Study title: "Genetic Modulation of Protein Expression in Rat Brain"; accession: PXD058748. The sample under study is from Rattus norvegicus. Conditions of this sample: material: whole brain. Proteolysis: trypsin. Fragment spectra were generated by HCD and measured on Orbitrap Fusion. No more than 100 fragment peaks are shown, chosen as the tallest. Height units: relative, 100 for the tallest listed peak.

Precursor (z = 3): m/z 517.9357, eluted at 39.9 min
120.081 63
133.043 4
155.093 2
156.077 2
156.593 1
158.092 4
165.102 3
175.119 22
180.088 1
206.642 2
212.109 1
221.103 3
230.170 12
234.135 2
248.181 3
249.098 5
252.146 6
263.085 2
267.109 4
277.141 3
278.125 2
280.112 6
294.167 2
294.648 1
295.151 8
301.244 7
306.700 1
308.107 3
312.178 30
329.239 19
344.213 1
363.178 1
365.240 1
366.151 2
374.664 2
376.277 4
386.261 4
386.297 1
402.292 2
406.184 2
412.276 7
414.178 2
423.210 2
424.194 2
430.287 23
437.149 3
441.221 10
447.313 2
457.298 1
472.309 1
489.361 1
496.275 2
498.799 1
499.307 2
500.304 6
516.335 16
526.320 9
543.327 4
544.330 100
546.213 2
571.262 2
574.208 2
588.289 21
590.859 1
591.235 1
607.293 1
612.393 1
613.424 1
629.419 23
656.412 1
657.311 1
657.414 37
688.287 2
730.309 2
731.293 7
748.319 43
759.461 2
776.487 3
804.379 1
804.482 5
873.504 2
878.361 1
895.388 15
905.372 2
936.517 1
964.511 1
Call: (+229.16)-VTNLFC(+57.02)FEHR
Conf.: high
Modifications: a TMT 6/10/11-plex tag on the N-terminus and carbamidomethylation on C6; Calculated mass: 1550.7867 Da; Precursor error: -0.9 ppm; Matched intensity: 86%; Precursor neutral mass: 1550.785 Da; Order taken from the database: none
Annotated peaks: 120.081 immonium F | 133.043 immonium C(cam) | 156.593 y2^2 | 158.092 y1-17 | 175.119 y1 | 212.109 y3-18^2 | 230.170 intact tag | 249.098 internal EH-18 | 267.109 internal EH | 280.112 internal FC(+57.02)-28 | 294.167 y2-18 | 294.648 y4^2 | 295.151 y2-17 | 301.244 a1 | 308.107 internal FC(+57.02) | 312.178 y2 | 329.239 b1 | 366.151 y5-17^2 | 374.664 y5^2 | 402.292 a2 | 412.276 b2-18 | 414.178 internal FEH | 423.210 y3-18 | 424.194 y3-17 | 430.287 b2 | 437.149 internal C(+57.02)FE | 441.221 y3 | 516.335 a3 | 526.320 b3-18 | 544.330 b3 | 571.262 y4-17 | 574.208 internal C(+57.02)FEH | 588.289 y4 | 629.419 a4 | 657.414 b4 | 730.309 y5-18 | 731.293 y5-17 | 748.319 y5 | 776.487 a5 | 804.482 b5 | 878.361 y6-17 | 895.388 y6 | 936.517 a6 | 964.511 b6